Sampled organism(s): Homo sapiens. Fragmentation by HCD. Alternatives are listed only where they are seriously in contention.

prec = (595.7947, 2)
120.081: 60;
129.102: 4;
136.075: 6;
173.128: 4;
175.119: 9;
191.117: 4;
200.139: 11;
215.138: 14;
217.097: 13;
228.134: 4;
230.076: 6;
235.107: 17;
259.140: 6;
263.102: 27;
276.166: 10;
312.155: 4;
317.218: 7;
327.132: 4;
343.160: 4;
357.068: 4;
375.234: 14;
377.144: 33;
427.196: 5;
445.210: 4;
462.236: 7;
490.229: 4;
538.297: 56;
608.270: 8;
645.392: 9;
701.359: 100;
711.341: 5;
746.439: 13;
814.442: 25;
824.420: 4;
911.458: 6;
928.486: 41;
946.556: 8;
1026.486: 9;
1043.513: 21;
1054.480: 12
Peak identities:
y1 +R: 175.119
y2 +T: 276.166
y3 +V: 375.234
y4 +Y: 538.297
y5 +Y: 701.359
y6 +L: 814.442
y7 +N: 928.486
y8 +D: 1043.513
b2 +FD: 263.102
b3 +N: 377.144
b4 +L: 490.229
y2-NH3: 259.140
y7-NH3: 911.458
y8-NH3: 1026.486
a2: 235.107
a4: 462.236
NL-CO internal: 200.139
NL internal: 228.134
DN internal: 230.076
YY internal: 327.132
DNL internal: 343.160
imm. F: 120.081
imm. Y: 136.075
Putative peptide: FDNLYYVTR (very strong, 99%)
PTMs: none | Elemental formula: C56H79N13O16 | Theoretical neutral mass: 1189.5768 Da | Matched intensity: 80% | Bonds covered: 8 of 8 | Neutral mass: 1189.575 Da